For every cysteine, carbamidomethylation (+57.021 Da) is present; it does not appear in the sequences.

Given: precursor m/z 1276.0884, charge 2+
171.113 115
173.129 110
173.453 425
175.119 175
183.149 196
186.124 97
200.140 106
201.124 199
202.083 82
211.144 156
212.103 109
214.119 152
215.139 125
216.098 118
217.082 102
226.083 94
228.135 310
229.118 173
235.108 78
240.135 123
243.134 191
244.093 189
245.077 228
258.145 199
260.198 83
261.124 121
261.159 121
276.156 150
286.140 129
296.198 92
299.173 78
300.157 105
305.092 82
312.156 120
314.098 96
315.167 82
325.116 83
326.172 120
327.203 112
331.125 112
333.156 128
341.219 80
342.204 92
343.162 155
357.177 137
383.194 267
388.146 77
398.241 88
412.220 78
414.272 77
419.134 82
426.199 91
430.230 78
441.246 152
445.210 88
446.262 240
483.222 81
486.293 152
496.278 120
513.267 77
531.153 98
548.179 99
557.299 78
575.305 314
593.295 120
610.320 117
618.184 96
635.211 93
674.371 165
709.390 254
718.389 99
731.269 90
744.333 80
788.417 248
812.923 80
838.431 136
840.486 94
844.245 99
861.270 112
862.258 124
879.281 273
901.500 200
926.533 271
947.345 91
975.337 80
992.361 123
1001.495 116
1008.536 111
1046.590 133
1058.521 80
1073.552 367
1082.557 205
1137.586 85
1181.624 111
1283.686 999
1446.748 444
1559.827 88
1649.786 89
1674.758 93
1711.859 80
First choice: DESCGSNELIYPIGDLNVEGIEK (fairly confident)
Modified residues: only the fixed ones | Intensity explained: 44% | Source protein: von Willebrand factor type A domain protein (HMPREF0397_0220, D5RAI5) | Organism: Fusobacterium nucleatum | Observed mass: 2550.162 Da | Residues the ladder does not order: D1-E2, S3-E8, P12-I13, G14-D15, G20-I21, E22-K23
Fragment matches: 217.08 = a2 | 245.08 = b2 | 258.15 = y2-H2O | 276.16 = y2 | 286.14 = int(IGD) | 300.16 = int(EGI) | 305.09 = int(SCG) | 314.10 = b3-H2O | 327.20 = int(LNV) | 331.13 = int(SNE) | 343.16 = int(DLN) | 357.18 = int(NEL) | 383.19 = int(PIGD) | 388.15 = int(GSNE) | 419.13 = int(CGSN) | 446.26 = y4 | 496.28 = int(PIGDL) | 531.15 = b5-H2O | 557.30 = y5-H2O | 575.31 = y5 | 610.32 = int(PIGDLN) | 618.18 = b6-H2O | 674.37 = y6 | 788.42 = y7 | 861.27 = b8-H2O | 862.26 = b8-NH3 | 879.28 = b8 | 901.50 = y8 | 975.34 = b9-NH3 | 992.36 = b9 | 1073.55 = y10 | 1283.69 = y12 | 1446.75 = y13 | 1559.83 = y14

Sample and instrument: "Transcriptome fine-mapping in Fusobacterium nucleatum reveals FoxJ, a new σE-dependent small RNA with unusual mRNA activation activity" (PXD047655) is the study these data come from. Origin (species): Fusobacterium nucleatum subsp. nucleatum ATCC 23726. Sample conditions: strain: ATCC 23726; material: cells; genome: NZ_CP028109.1. Proteins were digested with trypsin. Fragmentation by HCD; spectra measured on Orbitrap Fusion.